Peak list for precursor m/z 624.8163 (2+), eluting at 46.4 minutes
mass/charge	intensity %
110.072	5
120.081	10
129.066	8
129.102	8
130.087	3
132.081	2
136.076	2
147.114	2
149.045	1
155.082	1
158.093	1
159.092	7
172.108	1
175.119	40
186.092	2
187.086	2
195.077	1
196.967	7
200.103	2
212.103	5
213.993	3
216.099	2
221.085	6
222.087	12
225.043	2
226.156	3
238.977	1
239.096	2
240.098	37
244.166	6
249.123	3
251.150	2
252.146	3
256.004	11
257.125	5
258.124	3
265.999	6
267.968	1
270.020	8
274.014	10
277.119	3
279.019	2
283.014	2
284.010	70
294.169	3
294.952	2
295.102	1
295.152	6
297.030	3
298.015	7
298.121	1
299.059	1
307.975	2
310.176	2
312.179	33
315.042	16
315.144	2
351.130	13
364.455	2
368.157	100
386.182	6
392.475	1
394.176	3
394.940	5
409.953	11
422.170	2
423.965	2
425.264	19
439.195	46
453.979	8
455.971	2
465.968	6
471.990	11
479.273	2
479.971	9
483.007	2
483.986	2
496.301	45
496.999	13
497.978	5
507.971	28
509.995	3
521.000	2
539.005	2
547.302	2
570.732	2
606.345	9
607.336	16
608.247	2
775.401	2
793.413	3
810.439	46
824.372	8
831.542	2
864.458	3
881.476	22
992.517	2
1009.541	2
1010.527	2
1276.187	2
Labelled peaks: y1 175.12; y2 312.18; y3 425.26; y4 496.30; y6 810.44; y7 881.48; y8 1009.54; b2 240.10; b3 368.16; b4 439.20; b7 824.37; y1-NH3 158.09; y2-H2O 294.17; y2-NH3 295.15; y4-NH3 479.27; y5-NH3 607.34; y6-NH3 793.41; y7-NH3 864.46; y8-NH3 992.52; b2-H2O 222.09; b3-NH3 351.13; b4-NH3 422.17; b5-NH3 608.25; a2 212.10; internal-QA-CO 172.11; internal-QA 200.10; internal-LH 251.15; internal-QQ 257.13; internal-AW 258.12; internal-WQ 315.14; internal-QAW 386.18; imm H 110.07; imm W 159.09
Top hit: [-17.0265]-QQQAWQALHR
Confidence in the match: secure
PTMs: cyclisation to pyroglutamate on the N-terminus
Chemical formula: C55H81N19O15
Calculated mass: 1247.6160 Da
Precursor error: +1.7 ppm
Matched intensity: 58%
Bonds covered: 7 of 9
Protein match: Polyamine-modulated factor 1 (PMF1, Q6P1K2)

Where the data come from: The specimen is from Homo sapiens. Fragmentation was carried out by HCD.